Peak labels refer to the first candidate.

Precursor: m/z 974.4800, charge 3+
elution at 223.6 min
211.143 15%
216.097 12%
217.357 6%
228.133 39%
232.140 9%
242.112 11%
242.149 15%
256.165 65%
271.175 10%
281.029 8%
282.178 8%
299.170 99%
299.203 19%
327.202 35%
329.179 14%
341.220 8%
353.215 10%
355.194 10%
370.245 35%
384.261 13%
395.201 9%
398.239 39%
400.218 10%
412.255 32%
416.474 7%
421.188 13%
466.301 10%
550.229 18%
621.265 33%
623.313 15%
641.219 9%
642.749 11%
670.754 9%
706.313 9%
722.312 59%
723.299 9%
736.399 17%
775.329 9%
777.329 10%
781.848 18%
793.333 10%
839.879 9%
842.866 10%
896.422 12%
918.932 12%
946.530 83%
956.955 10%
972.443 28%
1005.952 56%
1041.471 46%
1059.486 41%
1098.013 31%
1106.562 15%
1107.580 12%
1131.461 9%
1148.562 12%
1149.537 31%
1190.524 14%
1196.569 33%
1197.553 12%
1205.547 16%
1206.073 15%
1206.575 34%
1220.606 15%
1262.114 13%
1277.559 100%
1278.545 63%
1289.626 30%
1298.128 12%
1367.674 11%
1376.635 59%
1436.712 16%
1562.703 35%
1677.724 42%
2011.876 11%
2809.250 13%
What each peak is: 421.188 is y3, 550.229 is y4, 621.265 is y5, 722.312 is y6, 1059.486 is y9, 1190.524 is y10, 1277.559 is y11, 1376.635 is y12, 1562.703 is y13, 781.848 is y13^2, 1677.724 is y14, 1005.952 is y17^2, 1041.471 is y18^2, 1098.013 is y19^2, 256.165 is b3, 327.202 is b4, 398.239 is b5, 370.245 is a5, 216.097 is internal NT, 228.133 is internal LN, 242.149 is internal VAA, 299.170 is internal ALN, 329.179 is internal LNT, 400.218 is internal ALNT
Leading candidate: VGVAALNTLAGYIDWVSMSHITAENC[Carbamidomethyl]K selected as M+1
Posterior probability: 85%
PTMs: carbamidomethylation on C26
Elemental formula: C128H202N34O40S2
Theoretical neutral mass: 2919.4259 Da
Precursor neutral mass: 2920.418 Da (M+1 peak)
Probable second peptide in the scan: SATIDTSMFC[Carbamidomethyl]EYFFNC[Carbamidomethyl]PIIEVYGR (3+, m/z 974.11): 232.140 is y2, 395.201 is y3, 623.313 is y5, 736.399 is y6, 946.530 is y8, 1106.562 is y9, 1220.606 is y10, 1367.674 is y11

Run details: The sample analysed here came from Homo sapiens. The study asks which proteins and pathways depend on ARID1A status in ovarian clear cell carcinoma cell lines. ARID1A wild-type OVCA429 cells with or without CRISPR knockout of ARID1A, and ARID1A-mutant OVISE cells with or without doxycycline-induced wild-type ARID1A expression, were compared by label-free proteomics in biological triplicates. Proteolytic enzyme: trypsin. Fragmentation | HCD.